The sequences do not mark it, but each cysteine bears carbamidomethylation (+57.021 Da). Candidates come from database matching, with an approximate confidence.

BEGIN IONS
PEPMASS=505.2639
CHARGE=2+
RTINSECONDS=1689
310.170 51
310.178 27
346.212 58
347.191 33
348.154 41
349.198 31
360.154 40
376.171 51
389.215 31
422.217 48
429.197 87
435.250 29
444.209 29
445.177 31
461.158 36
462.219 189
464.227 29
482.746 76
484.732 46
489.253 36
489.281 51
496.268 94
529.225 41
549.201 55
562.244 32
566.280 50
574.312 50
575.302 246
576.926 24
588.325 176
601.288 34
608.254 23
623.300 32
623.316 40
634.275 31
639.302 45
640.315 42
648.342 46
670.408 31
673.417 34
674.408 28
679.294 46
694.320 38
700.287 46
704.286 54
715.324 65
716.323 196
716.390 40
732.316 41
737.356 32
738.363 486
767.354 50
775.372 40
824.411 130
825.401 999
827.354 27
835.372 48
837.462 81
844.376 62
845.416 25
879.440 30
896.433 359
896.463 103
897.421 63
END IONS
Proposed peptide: LASYIDQ(deam)AK
Chance of being right: 95%
Monoisotopic mass: 1008.5128 Da
Peak assignments: 347.191: y3; 429.197: int(IDQ(deam)A); 444.209: y4-H2O; 462.219: y4; 575.302: y5; 738.363: y6; 825.401: y7; 896.433: y8

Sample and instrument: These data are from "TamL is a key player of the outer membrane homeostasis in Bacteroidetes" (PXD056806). Sample origin: Flavobacterium johnsoniae. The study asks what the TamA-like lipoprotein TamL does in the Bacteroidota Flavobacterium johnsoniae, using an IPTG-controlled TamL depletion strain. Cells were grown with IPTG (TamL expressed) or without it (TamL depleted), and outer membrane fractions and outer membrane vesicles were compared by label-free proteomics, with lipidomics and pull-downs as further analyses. Outer membrane or OMV proteins digested by FASP with trypsin; nanoLC (C18 Aurora 25 cm, 60 min gradient) on timsTOF Pro with DDA-PASEF. Sample conditions: medium: CYE medium. Digestion was done with trypsin. Instrument: timsTOF Pro.